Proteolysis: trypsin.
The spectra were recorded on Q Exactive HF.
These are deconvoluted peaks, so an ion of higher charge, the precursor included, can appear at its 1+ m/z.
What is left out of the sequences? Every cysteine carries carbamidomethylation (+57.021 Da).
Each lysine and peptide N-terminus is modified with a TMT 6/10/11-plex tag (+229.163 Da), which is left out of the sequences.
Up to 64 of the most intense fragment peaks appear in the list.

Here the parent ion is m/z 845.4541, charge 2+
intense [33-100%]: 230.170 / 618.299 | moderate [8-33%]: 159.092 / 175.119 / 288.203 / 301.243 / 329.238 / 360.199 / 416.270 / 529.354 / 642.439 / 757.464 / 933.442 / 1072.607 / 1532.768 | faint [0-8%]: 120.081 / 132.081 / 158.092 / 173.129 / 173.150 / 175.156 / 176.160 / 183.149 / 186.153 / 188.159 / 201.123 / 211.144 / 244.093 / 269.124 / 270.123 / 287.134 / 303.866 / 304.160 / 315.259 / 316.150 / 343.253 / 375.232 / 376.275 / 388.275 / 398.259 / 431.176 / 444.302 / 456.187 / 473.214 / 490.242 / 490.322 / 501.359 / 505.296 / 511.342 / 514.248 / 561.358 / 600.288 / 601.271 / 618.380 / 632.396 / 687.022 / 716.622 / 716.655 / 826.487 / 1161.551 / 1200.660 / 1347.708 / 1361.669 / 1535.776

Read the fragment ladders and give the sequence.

With m/z 845.4541 and charge 2+, the precursor has a neutral mass of 1688.894 Da.

The y series is read from the C-terminus and starts from water plus a proton (19.018):
y1 175.119: +156.101 = R
y2 304.160: +129.041 = E
y3 490.242: +186.082 = W
y4 618.299: +128.057 = Q
y? 933.442: +315.143 = unidentified residues
y? 1161.551: +228.109 = a mass that would fit D + L/I, or E + V, or M + P
y? 1361.669: +200.118 = a mass that would fit L/I + S, or T + V
Last y -> MH+ (whole peptide): 328.23 = V with the terminal +229.16

b series | from N-terminus | start H+ (1.007):
b1 329.238: +328.231 = V with the terminal +229.16
b2 416.270: +87.032 = S
b3 529.354: +113.084 = L/I
b4 642.439: +113.085 = L/I
b5 757.464: +115.025 = D
b? 1072.607: +315.143 = unidentified residues
b? 1200.660: +128.053 = Q
Last b -> MH+ - H2O (whole peptide): 471.23 = unidentified residues

Sequence with mass gaps: VSLLD{315.143}QWER. L = Leu or Ile.

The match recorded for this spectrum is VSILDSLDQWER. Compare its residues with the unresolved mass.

Gap 315.143 -> SLD (315.143)
The peptide's calculated mass is 1688.894 Da.

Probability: 99%
Explained peaks:
y1: 175.12
y2: 304.16
y3: 490.24
y4: 618.30
y7: 933.44
y9: 1161.55
y11: 1361.67
b1: 329.24
b2: 416.27
b3: 529.35
b4: 642.44
b5: 757.46
b8: 1072.61
b9: 1200.66
y1-NH3: 158.09
y2-NH3: 287.13
y3-NH3: 473.21
y4-H2O: 600.29
y4-NH3: 601.27
b2-H2O: 398.26
b3-H2O: 511.34
b6-H2O: 826.49
a1: 301.24
a2: 388.28
a3: 501.36
internal-SI-CO: 173.13
internal-SI: 201.12
internal-DQ: 244.09
internal-LDS: 316.15
internal-DSLD: 431.18
immonium W: 159.09
whole tag: 230.17